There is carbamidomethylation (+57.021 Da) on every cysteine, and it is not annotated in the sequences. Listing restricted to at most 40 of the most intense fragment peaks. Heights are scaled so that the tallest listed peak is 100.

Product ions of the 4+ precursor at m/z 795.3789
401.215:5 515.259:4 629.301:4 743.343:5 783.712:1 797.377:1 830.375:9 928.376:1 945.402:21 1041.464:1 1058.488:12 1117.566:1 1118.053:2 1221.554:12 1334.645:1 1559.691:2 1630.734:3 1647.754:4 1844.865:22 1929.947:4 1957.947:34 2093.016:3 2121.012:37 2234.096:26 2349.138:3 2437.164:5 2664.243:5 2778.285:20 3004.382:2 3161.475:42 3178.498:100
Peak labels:
- 401.22: y3 +PER
- 515.26: y4 +N
- 629.30: y5 +N
- 743.34: y6 +N
- 830.38: y7 +S
- 945.40: y8 +D
- 1058.49: y9 +I
- 1221.55: y10 +Y
- 1334.65: y11 +I
- 1559.69: b14
- 1630.73: b15 +A
- 1844.87: b16 +K[hydroxyisobutyryl]
- 1957.95: b17 +I
- 2121.01: b18 +Y
- 2234.10: b19 +I
- 2349.14: b20 +D
- 783.71: b20³⁺
- 2664.24: b23 +SNN
- 2778.29: b24 +N
- 3004.38: b26 +PE
- 928.38: y8-NH3
- 1041.46: y9-NH3
- 1929.95: a17
- 2093.02: a18
- 3178.50: precursor
Sequence: IHEGCEEPATHNALAK[hydroxyisobutyryl]IYIDSNNNPER
Probability: 40%
Runners-up: something else, probability 60%
Precursor neutral mass: 3177.486 Da

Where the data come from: This sample is of Mus musculus origin. The peptides result from digestion with trypsin. The instrument used was timsTOF Pro. Charge deconvolution was applied to those fragments whose charge was readable.